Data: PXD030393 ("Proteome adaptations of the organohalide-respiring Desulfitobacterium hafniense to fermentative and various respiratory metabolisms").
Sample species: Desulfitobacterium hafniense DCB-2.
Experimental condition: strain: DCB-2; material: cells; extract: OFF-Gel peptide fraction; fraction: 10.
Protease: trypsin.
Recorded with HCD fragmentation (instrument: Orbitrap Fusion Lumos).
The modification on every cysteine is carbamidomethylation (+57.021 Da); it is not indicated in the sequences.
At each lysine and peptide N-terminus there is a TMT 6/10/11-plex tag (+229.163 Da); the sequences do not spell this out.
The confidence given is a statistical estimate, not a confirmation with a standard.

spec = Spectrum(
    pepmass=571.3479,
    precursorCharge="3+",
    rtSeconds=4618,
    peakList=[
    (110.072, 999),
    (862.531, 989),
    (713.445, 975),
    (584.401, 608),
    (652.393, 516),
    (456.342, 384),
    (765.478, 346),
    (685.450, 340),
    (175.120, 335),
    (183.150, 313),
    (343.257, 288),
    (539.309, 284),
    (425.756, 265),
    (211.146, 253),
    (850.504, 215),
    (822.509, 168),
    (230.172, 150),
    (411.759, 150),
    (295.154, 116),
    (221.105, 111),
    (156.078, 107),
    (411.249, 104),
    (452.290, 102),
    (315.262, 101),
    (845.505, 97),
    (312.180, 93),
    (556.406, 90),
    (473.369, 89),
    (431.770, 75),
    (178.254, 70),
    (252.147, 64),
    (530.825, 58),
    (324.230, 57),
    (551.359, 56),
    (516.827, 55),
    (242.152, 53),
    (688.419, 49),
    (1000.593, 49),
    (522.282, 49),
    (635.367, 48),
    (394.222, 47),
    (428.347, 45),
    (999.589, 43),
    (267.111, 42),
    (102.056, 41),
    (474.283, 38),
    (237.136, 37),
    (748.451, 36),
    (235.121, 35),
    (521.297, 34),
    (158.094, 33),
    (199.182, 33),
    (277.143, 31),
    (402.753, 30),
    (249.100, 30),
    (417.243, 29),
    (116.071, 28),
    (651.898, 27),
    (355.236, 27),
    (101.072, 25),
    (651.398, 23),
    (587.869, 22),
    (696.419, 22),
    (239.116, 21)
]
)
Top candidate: LLQEHPLIQVHR
Est. probability: 0.99
Runners-up: none found
Chemical formula: C75[13C]4H131N22[15N]O19 | Explained intensity: 92% | Backbone bonds with an ion: 11 of 11 | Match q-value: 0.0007 | Taxon: Desulfitobacterium hafniense
Assigned peaks: 175.120 y1, 312.180 y2, 411.249 y3, 539.309 y4, 652.393 y5, 765.478 y6, 862.531 y7, 431.770 y7^2+, 999.589 y8, 343.257 b1, 456.342 b2, 584.401 b3, 713.445 b4, 850.504 b5, 425.756 b5^2+, 474.283 b6^2+, 530.825 b7^2+, 651.398 b9^2+, 158.094 y1-NH3, 295.154 y2-NH3, 394.222 y3-NH3, 521.297 y4-H2O, 522.282 y4-NH3, 635.367 y5-NH3, 748.451 y6-NH3, 845.505 y7-NH3, 696.419 b4-NH3, 417.243 b5-NH3^2+, 315.262 a1, 428.347 a2, 556.406 a3, 685.450 a4, 822.509 a5, 183.150 int. PL-CO, 211.146 int. PL, 235.121 int. HP, 237.136 int. VH, 239.116 int. EH-CO, 242.152 int. LQ, 249.100 int. EH-H2O, 267.111 int. EH, 324.230 int. PLI, 355.236 int. LIQ, 452.290 int. PLIQ, 551.359 int. PLIQV, 688.419 int. PLIQVH, 101.072 imm. Q, 102.056 imm. E, 110.072 imm. H, 230.172 tag ion, 651.898 b9^2+ 13C, 1000.593 y8 13C